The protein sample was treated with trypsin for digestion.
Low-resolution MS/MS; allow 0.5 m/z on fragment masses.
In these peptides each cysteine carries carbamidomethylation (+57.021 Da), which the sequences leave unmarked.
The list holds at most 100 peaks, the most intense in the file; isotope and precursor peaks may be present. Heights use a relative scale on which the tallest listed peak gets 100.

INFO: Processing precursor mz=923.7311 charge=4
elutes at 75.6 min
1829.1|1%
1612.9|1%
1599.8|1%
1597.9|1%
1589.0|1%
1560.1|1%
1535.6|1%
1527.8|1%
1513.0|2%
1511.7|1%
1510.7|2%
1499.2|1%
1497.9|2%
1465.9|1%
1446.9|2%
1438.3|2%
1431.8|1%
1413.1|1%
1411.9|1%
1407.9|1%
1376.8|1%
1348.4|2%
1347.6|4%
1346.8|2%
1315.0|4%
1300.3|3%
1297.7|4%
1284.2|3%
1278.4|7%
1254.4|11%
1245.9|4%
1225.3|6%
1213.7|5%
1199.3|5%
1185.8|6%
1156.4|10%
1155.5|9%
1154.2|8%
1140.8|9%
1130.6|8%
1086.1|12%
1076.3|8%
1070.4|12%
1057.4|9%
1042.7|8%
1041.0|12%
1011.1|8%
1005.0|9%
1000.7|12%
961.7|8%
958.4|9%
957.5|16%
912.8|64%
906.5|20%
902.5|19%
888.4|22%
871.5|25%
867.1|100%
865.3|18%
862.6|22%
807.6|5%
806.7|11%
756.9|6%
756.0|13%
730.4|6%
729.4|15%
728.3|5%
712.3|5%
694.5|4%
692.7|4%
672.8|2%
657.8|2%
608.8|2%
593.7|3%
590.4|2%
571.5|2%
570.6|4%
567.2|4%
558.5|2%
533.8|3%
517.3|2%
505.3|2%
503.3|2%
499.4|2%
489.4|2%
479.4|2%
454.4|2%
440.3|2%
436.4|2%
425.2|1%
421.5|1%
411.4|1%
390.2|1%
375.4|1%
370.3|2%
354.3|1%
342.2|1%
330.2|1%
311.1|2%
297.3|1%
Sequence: LDPIGAKFDPYEHEALFHTPVEGKEPGTVALVSK [90%]
Modifications: none
Chemical formula: C170H259N41O51
Calculated mass: 3690.8934 Da
Error: +0.5 ppm
Explained intensity: 32%
Cleavages seen: 9 of 33
Neutral mass: 3690.895 Da
Residues whose order the peaks leave open: L1-D2, P3-A6, K7-D9, P10-A15, L16-T19, P20-V21, G23-K24, P26-K34
Marked peaks:
- 499.4: y_5-H2O
- 567.2: b_6
- 657.8: y_13(2+)
- 756.0: y_15(2+)
- 806.7: y_16(2+) or b_14(2+)
- 871.5: y_9
- 912.8: y_25(3+)
- 957.5: b_9
- 958.4: b_9 13C
- 1000.7: y_10
- 1005.0: y_19(2+)
- 1041.0: b_18(2+) or y_20(2+)
- 1042.7: y_28(3+)
- 1155.5: y_32(3+)
- 1185.8: y_12
- 1254.4: b_22(2+)
- 1297.7: y_13-NH3
- 1510.7: y_15
- 1511.7: y_15 13C